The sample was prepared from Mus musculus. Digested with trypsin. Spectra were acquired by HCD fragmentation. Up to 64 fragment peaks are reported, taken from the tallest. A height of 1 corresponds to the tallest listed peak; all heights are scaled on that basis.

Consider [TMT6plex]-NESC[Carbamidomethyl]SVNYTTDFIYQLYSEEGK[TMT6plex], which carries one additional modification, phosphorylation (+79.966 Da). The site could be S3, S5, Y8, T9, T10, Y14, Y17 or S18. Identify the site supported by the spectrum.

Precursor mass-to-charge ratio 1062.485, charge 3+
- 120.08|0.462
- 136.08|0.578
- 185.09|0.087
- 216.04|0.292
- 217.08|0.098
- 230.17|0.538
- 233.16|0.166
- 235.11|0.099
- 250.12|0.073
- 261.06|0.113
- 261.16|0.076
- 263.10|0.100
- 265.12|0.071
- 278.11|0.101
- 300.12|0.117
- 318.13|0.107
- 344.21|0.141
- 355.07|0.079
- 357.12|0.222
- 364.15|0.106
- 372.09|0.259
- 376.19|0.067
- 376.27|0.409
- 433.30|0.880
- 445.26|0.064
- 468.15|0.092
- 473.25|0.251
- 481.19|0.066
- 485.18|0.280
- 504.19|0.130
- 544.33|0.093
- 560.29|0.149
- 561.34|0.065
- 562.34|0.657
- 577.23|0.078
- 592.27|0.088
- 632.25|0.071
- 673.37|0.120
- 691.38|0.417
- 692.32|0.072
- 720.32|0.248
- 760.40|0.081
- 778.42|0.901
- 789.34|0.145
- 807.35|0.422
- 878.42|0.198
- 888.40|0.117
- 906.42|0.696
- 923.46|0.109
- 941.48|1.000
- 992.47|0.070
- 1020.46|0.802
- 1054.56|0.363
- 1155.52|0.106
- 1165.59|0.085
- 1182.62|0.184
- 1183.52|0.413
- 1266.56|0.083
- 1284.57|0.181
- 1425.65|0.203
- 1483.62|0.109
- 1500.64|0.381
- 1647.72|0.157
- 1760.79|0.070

The location is Y14: [TMT6plex]-NESC[Carbamidomethyl]SVNYTTDFIY[Phospho]QLYSEEGK[TMT6plex]. Agreement with y_6 at 941.48, y_7 at 1054.56 and y_8 at 1182.62 is found for Y14 but not for Y17. When tested against y_9 at 1425.65, b_11 at 1500.64 and b_12 at 1647.72, the placement at Y14 holds and the placement at T10 does not. Y14 fits y_5 at 778.42, y_6 at 941.48 and y_7 at 1054.56; the alternative, S18, fails to.

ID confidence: very strong, 99%
Fragment ions:
y_1	376.27
y_2	433.30
y_3	562.34
y_4	691.38
y_5	778.42
y_6	941.48
y_7	1054.56
y_8	1182.62
y_9	1425.65
b_1	344.21
b_2	473.25
b_3	560.29
b_4	720.32
b_5	807.35
b_6	906.42
b_7	1020.46
b_8	1183.52
b_9	1284.57
b_11	1500.64
b_12	1647.72
b_13	1760.79
y_3-H2O	544.33
y_4-H2O	673.37
y_5-H2O	760.40
y_6-H2O	923.46
y_8-NH3	1165.59
b_5-H2O	789.34
b_6-H2O	888.40
b_9-H2O	1266.56
b_11-NH3	1483.62
a_2	445.26
a_4	692.32
a_6	878.42
a_7	992.47
a_8	1155.52
int(ES)	217.08
int(FI-CO)	233.16
int(DF-CO)	235.11
int(NY-CO)	250.12
int(FI)	261.16
int(DF)	263.10
int(YT)	265.12
int(NY)	278.11
int(TTD-H2O)	300.12
int(TTD)	318.13
int(IY[Phospho])	357.12
int(TDF)	364.15
int(Y[Phospho]Q)	372.09
int(DFI)	376.19
int(YTTD)	481.19
int(IY[Phospho]Q)	485.18
int(FIY[Phospho])	504.19
int(FIY[Phospho]Q)	632.25
immonium F	120.08
immonium Y	136.08
immonium Y(ph)	216.04
cleaved tag	230.17